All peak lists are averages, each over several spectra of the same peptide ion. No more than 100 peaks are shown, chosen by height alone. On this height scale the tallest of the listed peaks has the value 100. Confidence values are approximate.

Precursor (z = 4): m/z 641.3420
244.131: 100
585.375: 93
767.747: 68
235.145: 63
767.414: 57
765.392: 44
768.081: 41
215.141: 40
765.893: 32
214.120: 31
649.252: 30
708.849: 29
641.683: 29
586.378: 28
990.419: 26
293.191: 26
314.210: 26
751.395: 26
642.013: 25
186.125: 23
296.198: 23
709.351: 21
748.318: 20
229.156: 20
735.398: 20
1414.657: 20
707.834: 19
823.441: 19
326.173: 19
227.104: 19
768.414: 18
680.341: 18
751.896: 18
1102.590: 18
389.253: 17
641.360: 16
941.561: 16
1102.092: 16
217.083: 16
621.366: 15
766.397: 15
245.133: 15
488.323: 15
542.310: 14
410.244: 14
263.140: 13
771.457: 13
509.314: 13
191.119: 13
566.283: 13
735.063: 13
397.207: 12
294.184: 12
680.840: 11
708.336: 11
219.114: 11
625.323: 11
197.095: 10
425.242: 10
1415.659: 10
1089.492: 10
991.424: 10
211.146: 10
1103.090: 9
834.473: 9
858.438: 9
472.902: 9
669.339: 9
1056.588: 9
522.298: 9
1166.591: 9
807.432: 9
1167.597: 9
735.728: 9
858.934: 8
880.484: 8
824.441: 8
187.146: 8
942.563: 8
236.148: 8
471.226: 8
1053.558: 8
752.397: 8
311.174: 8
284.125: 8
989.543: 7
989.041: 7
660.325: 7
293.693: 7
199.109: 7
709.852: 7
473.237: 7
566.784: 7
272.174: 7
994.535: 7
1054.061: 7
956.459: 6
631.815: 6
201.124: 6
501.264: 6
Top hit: YVPPEGQSLREHIDGLWPVLTR
Confidence: fairly high, 90%
Could also be: none
Elemental formula: C117H180N32O33 | Calculated monoisotopic mass: 2561.3391 Da | Backbone bonds with an ion: 10 of 21 | Residues the ladder does not order: Y1-V2, G6-I13, G15-L16, L20-R22
Matched peaks: y3-H2O++ (186.125), a2 (235.145), a2 M+1 (236.148), b2 (263.140), int. PEG (284.125), y5++ (293.191), y5++ M+1 (293.693), int. VPP (294.184), int. VLT-H2O (296.198), int. VLT (314.210), y3 (389.253), y4 (488.323), y5 (585.375), y5 M+1 (586.378), y19+++ (735.063), y19+++ M+1 (735.398), y19+++ M+2 (735.728), y20+++ (767.414), y20+++ M+1 (767.747), y20+++ M+2 (768.081), y20+++ M+3 (768.414), y6 (771.457), y8 (941.561), y8 M+1 (942.563), y17++ (989.041), y17++ M+1 (989.543), y18++ (1053.558), y18++ M+1 (1054.061), y9 (1056.588), y19++ (1102.092), y19++ M+1 (1102.590), y19++ M+2 (1103.090)

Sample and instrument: Sample origin: Escherichia coli. Dissociation method: HCD.